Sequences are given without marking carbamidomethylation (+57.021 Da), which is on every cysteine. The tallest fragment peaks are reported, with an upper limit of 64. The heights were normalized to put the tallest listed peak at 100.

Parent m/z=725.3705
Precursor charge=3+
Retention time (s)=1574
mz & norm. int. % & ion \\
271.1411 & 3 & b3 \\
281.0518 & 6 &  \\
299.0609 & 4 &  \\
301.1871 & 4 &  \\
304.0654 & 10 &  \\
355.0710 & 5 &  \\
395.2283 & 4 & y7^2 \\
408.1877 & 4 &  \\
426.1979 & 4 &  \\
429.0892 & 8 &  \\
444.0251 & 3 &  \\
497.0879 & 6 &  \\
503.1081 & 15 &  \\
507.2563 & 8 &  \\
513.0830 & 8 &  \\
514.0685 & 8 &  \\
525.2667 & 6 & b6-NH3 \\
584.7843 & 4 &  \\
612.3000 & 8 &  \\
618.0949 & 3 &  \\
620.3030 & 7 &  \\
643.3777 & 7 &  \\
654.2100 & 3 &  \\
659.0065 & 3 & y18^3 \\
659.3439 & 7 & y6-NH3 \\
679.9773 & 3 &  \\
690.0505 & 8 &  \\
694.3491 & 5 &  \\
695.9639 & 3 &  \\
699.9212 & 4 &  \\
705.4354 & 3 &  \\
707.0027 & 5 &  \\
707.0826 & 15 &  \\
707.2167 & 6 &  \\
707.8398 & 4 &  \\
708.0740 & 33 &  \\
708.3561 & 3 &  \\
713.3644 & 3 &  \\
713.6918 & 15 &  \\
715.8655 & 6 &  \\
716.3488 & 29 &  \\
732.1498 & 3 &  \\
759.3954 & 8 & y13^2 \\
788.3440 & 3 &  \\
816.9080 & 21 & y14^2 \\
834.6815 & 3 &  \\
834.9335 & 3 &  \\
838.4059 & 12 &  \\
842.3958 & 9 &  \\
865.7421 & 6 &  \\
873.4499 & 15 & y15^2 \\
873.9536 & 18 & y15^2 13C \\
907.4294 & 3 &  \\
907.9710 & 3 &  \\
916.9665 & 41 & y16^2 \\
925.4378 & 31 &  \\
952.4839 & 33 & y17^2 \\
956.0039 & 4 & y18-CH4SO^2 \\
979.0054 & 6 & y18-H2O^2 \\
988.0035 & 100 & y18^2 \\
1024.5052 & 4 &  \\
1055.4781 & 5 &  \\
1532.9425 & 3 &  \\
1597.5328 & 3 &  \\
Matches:
- AQAASLDSEQMRPLVVM[+15.9949]SPK, probability 0.55
- AQAASLDSEQM[+15.9949]RPLVVMSPK, probability 0.35
These differ only in where the modification sits.
Observed mass: 2173.090 Da

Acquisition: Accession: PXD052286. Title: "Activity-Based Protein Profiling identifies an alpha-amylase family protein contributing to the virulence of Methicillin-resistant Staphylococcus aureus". The sample was taken from Staphylococcus aureus. The proteins had been digested by trypsin. MS2 spectra: CID, acquired on LTQ Orbitrap.